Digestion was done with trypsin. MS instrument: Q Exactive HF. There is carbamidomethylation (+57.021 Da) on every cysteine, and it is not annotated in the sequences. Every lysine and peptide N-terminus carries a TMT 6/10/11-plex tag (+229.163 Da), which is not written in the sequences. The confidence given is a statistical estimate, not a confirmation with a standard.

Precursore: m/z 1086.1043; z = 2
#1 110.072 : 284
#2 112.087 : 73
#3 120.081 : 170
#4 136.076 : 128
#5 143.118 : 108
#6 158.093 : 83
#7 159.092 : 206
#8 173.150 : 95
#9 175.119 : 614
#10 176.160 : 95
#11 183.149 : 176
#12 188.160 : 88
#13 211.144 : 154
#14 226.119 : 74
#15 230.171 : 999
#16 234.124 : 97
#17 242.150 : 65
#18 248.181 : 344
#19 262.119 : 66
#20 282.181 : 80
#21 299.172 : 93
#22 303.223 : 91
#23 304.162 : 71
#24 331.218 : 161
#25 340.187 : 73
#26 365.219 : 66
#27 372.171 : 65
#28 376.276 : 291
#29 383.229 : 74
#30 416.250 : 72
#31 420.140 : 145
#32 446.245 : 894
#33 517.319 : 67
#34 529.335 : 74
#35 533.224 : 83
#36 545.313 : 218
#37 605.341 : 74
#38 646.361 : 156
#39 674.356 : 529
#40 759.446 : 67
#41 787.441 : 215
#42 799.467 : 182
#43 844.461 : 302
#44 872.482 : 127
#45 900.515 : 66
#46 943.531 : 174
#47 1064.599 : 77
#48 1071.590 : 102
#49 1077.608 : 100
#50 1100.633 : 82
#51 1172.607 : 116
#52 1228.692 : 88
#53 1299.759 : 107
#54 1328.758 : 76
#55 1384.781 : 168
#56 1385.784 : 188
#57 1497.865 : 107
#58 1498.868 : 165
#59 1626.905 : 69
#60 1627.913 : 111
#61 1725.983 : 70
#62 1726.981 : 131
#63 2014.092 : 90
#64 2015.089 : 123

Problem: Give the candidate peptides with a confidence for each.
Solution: TDVELGVQSLTPIATIER (prob. 90%)

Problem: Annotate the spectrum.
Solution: 112.087 (imm(R-NH3)); 158.093 (y1-NH3); 175.119 (y1); 183.149 (internal PI-CO); 211.144 (internal PI); 230.171 (intact tag); 282.181 (internal PIA); 303.223 (a1); 304.162 (y2); 331.218 (b1); 383.229 (internal TPIA); 446.245 (b2); 517.319 (a3); 545.313 (b3); 646.361 (a4); 674.356 (b4); 759.446 (a5); 787.441 (b5); 799.467 (y7); 844.461 (b6); 900.515 (y8); 943.531 (b7); 1071.590 (b8); 1100.633 (y10); 1228.692 (y11); 1384.781 (y13); 1385.784 (y13 M+1); 1497.865 (y14); 1498.868 (y14 M+1); 1626.905 (y15); 1627.913 (y15 M+1); 1725.983 (y16); 1726.981 (y16 M+1)

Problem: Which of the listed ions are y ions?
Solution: y1, y2, y7, y8, y10, y11, y13, y14, y15 and y16.

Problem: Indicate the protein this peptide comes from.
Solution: SqdB (sqdB, Q54734), residues 38 to 55.

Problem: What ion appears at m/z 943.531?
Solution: The peak at m/z 943.531 is b7: the first 7 residues (TDVELGV), charge 1+.